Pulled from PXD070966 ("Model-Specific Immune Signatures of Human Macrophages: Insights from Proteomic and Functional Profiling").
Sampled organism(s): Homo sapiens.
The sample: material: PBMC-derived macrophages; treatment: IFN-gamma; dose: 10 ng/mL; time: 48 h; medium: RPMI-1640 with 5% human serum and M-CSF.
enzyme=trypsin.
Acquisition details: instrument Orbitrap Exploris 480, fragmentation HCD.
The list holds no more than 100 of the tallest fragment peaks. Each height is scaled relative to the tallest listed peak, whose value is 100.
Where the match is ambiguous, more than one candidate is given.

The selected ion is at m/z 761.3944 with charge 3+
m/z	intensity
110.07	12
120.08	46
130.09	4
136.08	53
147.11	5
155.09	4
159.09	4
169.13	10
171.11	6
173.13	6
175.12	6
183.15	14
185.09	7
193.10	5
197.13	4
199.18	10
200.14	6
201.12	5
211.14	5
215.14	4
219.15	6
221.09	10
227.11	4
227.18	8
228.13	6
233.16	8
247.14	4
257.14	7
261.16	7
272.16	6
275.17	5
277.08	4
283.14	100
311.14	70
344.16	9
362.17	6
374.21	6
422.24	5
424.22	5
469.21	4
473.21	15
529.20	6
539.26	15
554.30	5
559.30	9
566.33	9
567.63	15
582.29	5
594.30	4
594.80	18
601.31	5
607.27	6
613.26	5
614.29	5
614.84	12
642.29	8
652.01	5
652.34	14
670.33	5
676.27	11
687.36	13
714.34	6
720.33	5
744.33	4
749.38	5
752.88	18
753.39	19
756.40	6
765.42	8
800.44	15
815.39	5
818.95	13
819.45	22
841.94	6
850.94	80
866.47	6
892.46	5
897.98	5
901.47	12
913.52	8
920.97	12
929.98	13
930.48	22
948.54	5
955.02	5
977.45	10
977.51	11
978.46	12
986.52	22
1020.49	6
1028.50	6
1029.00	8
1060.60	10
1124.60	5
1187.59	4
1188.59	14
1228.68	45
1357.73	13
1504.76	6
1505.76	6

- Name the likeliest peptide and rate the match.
  YFLGTPVM(ox)EPAFIIQHFAGK
Estimated probability: 0.99

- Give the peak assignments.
  110.07 [imm(H)], 120.08 [imm(F)], 130.09 [y1-NH3+], 136.08 [imm(Y)], 147.11 [y1+], 169.13 [PV-CO internal], 171.11 [LG internal], 197.13 [PV internal], 199.18 [II-CO internal], 227.18 [II internal], 233.16 [FL-CO internal], 261.16 [FL internal], 272.16 [LGT internal], 275.17 [y3+], 277.08 [M(ox)E internal], 283.14 [a2+], 311.14 [b2+], 344.16 [PVM(ox) internal], 422.24 [y4+], 424.22 [b3+], 473.21 [PVM(ox)E internal], 554.30 [a5+], 559.30 [y5+], 582.29 [b5+], 614.84 [y11++], 670.33 [y6-NH3+], 687.36 [y6+], 752.88 [y13++], 753.39 [y13++ iso1], 800.44 [y7+], 818.95 [y15-CH4SO++], 819.45 [y15-CH4SO++ iso1], 841.94 [y15-H2O++], 850.94 [y15++], 892.46 [y16-H2O++], 897.98 [y17-CH4SO++], 901.47 [y16++], 913.52 [y8+], 920.97 [y17-H2O++], 929.98 [y17++], 930.48 [y17++ iso1], 977.51 [y18-H2O++], 986.52 [y18++], 1060.60 [y9+], 1228.68 [y11+], 1357.73 [y12+], 1504.76 [y13+], 1505.76 [y13+ iso1]

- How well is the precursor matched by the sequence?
  Theoretical m/z 761.3941; mass error +0.4 ppm.

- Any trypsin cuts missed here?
  No site was missed.

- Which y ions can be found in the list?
  y1, y3, y4, y5, y6, y7, y8, y9, y11, y12, y13, y15, y16, y17 and y18.

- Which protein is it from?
  Unconventional myosin-IXb (MYO9B, Q13459), residues 620 to 639.